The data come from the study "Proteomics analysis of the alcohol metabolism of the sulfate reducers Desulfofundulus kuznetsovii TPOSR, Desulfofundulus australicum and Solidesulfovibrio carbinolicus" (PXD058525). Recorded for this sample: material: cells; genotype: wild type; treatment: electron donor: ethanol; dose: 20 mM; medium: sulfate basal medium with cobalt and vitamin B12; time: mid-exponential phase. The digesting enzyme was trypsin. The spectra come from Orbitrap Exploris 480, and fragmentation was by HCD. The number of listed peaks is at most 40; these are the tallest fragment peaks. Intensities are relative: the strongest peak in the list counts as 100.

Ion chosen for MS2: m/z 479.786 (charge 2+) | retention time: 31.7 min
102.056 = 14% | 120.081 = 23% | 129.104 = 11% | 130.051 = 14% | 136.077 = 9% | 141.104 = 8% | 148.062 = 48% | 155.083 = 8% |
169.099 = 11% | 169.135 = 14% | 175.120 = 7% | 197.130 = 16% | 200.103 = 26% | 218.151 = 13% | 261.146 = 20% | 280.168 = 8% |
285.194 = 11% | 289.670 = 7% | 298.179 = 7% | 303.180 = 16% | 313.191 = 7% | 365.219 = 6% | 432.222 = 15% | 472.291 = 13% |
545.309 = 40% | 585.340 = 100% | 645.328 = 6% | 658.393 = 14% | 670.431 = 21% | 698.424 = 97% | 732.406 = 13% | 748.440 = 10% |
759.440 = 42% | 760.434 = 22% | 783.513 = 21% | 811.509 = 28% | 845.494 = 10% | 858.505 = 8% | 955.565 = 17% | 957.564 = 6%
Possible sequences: {"RSVLEILE": "90%"}
Modified residues: none
Molecular formula: C42H75N11O14
Precursor neutral mass: 957.557 Da
Order not fixed by the main ion series: R1-E5
Peak labels: immonium E at 102.056, y1-H2O at 130.051, y1 at 148.062, y2 at 261.146, b5 at 585.340, a6 at 670.431, b6 at 698.424, a7 at 783.513, b7 at 811.509
Likely co-fragmented peptide: AGALPAPVTILEQR/3 at m/z 479.28, with y1 at 175.120, b3 at 200.103, y2 at 303.180, b4 at 313.191, y3 at 432.222, y4 at 545.309, y5 at 658.393, y6 at 759.440, y7 at 858.505, y8 at 955.565